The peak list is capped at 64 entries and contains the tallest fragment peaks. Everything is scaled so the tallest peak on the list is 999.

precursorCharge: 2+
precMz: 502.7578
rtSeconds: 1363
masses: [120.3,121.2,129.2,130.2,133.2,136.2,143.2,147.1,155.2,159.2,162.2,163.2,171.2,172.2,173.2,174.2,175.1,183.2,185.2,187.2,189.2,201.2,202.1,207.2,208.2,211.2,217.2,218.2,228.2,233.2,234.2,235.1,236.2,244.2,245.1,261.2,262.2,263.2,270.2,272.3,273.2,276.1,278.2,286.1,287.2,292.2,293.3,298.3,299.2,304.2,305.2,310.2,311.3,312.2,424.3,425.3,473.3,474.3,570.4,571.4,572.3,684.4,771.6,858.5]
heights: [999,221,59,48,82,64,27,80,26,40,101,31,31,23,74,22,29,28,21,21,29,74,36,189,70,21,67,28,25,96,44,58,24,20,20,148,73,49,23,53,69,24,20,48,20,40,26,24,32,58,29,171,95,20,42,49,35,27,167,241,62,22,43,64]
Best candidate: FSSLPYYK, 98%
Modified residues: none | Formula: C50H69N9O13 | Calculated monoisotopic mass: 1003.5015 Da | Error: -0.4 ppm | Cleavages seen: 5 of 7 | Protein: Hexamerin 70c (Hex70c, A0A8U1C2Y4) | Position in protein: 315-322 | Organism: Apis mellifera | Residues the ladder does not order: F1-S2, S3-L4
Peak assignments:
- y1-H2O, 129.2
- imm. Y, 136.2
- y1, 147.1
- a2, 207.2
- b2-H2O, 217.2
- b2, 235.1
- y2-H2O, 292.2
- b3-H2O, 304.2
- y2, 310.2
- y3, 473.3
- y4, 570.4
- b7, 858.5

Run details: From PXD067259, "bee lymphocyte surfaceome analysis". The biological material was derived from Apis mellifera. Sample details: material: hemocytes; extract: cell-surface tryptic shaving peptides. The protease here was trypsin. The fragmentation method was HCD, and the measurements were made on Orbitrap Exploris 240. Low-resolution MS/MS; allow 0.5 m/z on fragment masses.